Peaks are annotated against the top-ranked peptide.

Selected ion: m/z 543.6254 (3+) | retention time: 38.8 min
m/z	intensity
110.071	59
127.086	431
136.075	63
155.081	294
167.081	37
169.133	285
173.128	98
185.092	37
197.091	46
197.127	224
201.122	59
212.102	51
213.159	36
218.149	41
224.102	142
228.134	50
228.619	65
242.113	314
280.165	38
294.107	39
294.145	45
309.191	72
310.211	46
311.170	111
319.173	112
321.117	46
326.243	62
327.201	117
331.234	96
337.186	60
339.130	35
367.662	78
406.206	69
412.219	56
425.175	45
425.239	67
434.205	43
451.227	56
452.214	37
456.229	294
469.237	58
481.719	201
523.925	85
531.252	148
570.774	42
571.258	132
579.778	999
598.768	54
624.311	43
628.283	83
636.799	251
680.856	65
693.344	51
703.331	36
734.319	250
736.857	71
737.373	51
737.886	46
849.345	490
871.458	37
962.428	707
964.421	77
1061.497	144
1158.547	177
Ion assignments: no assignments
Top hit: no reliable match

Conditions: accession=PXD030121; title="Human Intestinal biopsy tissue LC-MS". The sample is from Homo sapiens. Sample conditions: material: colon biopsy tissue; clinical group: severe ulcerative colitis; treatment: none (no infliximab history). The protease here was trypsin. MS/MS on Orbitrap Exploris 480, fragmentation by HCD.